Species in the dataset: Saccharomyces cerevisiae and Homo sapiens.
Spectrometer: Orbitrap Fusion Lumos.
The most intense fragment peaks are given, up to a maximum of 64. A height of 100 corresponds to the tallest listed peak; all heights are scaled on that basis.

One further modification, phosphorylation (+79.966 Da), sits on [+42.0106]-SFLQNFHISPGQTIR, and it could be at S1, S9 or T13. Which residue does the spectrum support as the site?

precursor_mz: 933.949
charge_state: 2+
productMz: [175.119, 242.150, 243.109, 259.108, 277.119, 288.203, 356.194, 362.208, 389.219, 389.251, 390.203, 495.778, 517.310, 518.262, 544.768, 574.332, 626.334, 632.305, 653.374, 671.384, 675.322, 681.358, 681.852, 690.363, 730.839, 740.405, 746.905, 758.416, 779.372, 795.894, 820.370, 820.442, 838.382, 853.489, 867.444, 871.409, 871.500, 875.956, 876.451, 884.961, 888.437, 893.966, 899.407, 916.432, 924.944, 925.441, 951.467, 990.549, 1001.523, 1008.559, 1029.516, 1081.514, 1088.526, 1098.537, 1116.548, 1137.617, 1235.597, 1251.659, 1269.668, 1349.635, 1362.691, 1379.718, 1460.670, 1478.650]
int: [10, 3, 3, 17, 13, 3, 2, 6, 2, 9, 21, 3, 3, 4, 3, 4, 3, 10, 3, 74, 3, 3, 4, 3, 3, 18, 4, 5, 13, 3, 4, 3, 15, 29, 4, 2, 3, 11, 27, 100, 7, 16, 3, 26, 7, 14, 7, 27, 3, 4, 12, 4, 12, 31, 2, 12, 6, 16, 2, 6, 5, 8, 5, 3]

Site: S9. Peptide: [+42.0106]-SFLQNFHIS[+79.9663]PGQTIR. Looking at y3 at 389.251, y5 at 574.332 and y6 at 671.384, the match is with S9, not with T13. Agreement with b3 at 390.203, b6 at 779.372 and b7 at 916.432 is found for S9 but not for S1.

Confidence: almost certain, 99%
Explained peaks: 175.119 = y1; 242.150 = internal LQ; 243.109 = internal QN; 259.108 = b2-H2O; 277.119 = b2; 288.203 = y2; 356.194 = internal LQN; 362.208 = a3; 389.219 = internal FLQ; 389.251 = y3; 390.203 = b3; 495.778 = y9-H3PO4(2+); 517.310 = y4; 518.262 = b4; 544.768 = y9(2+); 574.332 = y5; 626.334 = y11-H3PO4(2+); 632.305 = b5; 653.374 = y6-H2O; 671.384 = y6; 675.322 = y11(2+); 690.363 = y12-H3PO4(2+); 740.405 = y7-H3PO4; 746.905 = y13-H3PO4(2+); 779.372 = b6; 795.894 = y13(2+); 820.370 = y7-H2O; 820.442 = y14-H3PO4(2+); 838.382 = y7; 853.489 = y8-H3PO4; 884.961 = prec-H3PO4(2+); 888.437 = a7; 899.407 = b7-NH3; 916.432 = b7; 924.944 = prec-H2O(2+); 925.441 = prec-NH3(2+); 951.467 = y8; 990.549 = y9-H3PO4; 1001.523 = a8; 1029.516 = b8; 1088.526 = y9; 1098.537 = b9-H3PO4; 1137.617 = y10-H3PO4; 1235.597 = y10; 1251.659 = y11-H3PO4; 1349.635 = y11; 1379.718 = y12-H3PO4; 1478.650 = b12